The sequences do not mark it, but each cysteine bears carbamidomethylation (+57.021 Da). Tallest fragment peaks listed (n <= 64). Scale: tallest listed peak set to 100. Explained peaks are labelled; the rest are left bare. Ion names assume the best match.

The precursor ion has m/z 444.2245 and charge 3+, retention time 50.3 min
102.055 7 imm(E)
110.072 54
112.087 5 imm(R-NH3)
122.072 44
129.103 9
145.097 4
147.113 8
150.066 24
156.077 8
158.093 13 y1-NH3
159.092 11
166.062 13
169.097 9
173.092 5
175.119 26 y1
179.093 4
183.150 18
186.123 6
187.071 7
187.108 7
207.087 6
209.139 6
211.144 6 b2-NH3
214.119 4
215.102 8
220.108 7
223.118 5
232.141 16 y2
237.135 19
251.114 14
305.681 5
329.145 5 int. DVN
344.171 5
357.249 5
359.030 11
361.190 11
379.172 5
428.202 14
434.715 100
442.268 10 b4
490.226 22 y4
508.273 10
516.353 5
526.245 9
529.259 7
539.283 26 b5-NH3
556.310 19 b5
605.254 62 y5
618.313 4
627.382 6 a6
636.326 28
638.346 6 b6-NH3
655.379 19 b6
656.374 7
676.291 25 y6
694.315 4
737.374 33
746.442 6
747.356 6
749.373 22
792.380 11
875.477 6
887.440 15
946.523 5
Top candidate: KVDVNVADEEGR
Conf.: confident
Modified residues: none; Monoisotopic mass: 1329.6525 Da; Precursor mass error: -0.6 ppm; Explained intensity: 30%; Backbone bonds with an ion: 7 of 11; Protein match: Acyl-CoA-binding domain-containing protein 6 (ACBD6, E1C483); Protein positions: 168-179; Taxon: Gallus gallus; Precursor neutral mass: 1329.652 Da; Order not fixed by the main ion series: K1-V4

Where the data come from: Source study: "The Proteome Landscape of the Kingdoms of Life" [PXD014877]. The sample: organism: Gallus gallus; fraction: high-pH fraction 7. Protease for the digest: trypsin. Spectra were recorded on Q Exactive using HCD fragmentation.